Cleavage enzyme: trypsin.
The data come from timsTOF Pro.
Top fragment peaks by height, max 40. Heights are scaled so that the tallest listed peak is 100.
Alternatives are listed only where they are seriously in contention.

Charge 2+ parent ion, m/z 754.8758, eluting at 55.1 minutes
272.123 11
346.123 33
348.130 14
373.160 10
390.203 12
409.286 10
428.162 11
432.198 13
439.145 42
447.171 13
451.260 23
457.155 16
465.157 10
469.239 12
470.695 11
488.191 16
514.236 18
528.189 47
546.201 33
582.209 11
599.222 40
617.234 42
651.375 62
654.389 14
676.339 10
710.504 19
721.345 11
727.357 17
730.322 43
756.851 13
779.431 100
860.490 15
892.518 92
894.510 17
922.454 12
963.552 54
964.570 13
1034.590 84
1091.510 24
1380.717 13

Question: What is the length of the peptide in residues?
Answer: Residue count: 13.

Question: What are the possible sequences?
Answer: {"EDTEAAIQSILYR": "confident, 99%"}

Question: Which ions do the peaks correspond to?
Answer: int. EAA (272.123), b3 (346.123), y3 (451.260), b4-H2O (457.155), b5-H2O (528.189), b5 (546.201), b6-H2O (599.222), b6 (617.234), y5 (651.375), b7 (730.322), y6 (779.431), y7 (892.518), y8 (963.552), y9 (1034.590)

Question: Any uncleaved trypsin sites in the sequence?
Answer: Missed sites: 0.

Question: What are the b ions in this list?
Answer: b3, b5, b6 and b7.

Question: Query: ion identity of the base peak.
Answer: Assignment for m/z 779.431: y6, i.e. the last 6 residues (QSILYR), charge 1+.

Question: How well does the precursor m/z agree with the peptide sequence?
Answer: Since the calculated m/z is 754.8832, the error works out to -9.8 ppm.